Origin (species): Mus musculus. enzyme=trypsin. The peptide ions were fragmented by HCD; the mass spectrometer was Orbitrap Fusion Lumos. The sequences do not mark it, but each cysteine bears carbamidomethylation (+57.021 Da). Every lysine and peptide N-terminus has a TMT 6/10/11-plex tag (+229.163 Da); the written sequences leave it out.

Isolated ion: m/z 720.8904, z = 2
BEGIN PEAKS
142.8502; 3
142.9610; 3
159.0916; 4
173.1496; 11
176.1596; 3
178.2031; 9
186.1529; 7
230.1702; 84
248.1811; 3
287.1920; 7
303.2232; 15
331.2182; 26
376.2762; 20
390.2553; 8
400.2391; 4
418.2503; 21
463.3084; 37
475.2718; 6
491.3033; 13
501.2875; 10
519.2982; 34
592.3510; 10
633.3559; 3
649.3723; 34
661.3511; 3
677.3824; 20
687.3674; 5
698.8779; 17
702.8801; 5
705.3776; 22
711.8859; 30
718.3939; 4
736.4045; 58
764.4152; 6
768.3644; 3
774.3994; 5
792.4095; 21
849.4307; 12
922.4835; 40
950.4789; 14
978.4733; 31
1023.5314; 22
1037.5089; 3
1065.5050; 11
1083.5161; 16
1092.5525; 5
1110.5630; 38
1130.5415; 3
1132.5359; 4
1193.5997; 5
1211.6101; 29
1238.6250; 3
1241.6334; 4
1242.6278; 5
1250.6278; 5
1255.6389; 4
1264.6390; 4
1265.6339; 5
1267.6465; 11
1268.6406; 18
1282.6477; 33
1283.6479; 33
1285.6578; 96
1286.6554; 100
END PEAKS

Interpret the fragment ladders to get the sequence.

At charge 2+, a precursor m/z of 720.8904 gives a neutral mass of 1439.766 Da.

y-ion series, C-terminus onward, starting at 19.018 (water plus a proton):
y1 376.2762: +357.2584 = K(+229.16)
y2 463.3084: +87.0322 = S
y3 592.3510: +129.0426 = E
y4 649.3723: +57.0213 = G
y5 736.4045: +87.0322 = S
y6 922.4835: +186.0790 = W
y7 1023.5314: +101.0479 = T
y8 1110.5630: +87.0316 = S
Final y -> MH+: 330.21 = T with the terminal +229.16

Here is the b series, read from the N-terminus and starting from a proton (1.007):
b1 331.2182: +330.2109 = T with the terminal +229.16
b2 418.2503: +87.0321 = S
b3 519.2982: +101.0479 = T
b4 705.3776: +186.0794 = W
b5 792.4095: +87.0319 = S
b6 849.4307: +57.0212 = G
b7 978.4733: +129.0426 = E
b8 1065.5050: +87.0317 = S
End of the b ladder to MH+ - H2O: 357.26 = K(+229.16)

The matched peptide is TSTWSGESK, calculated mass 1439.766 Da.

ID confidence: confident, 99%
Peak labels: 159.0916 is immonium W; 230.1702 is whole tag; 303.2232 is a1; 331.2182 is b1; 376.2762 is y1; 390.2553 is a2; 400.2391 is b2-H2O; 418.2503 is b2; 463.3084 is y2; 491.3033 is a3; 501.2875 is b3-H2O; 519.2982 is b3; 592.3510 is y3; 649.3723 is y4; 677.3824 is a4; 687.3674 is b4-H2O; 705.3776 is b4; 711.8859 is p-H2O++; 718.3939 is y5-H2O; 736.4045 is y5; 764.4152 is a5; 774.3994 is b5-H2O; 792.4095 is b5; 849.4307 is b6; 922.4835 is y6; 950.4789 is a7; 978.4733 is b7; 1023.5314 is y7; 1037.5089 is a8; 1065.5050 is b8; 1092.5525 is y8-H2O; 1110.5630 is y8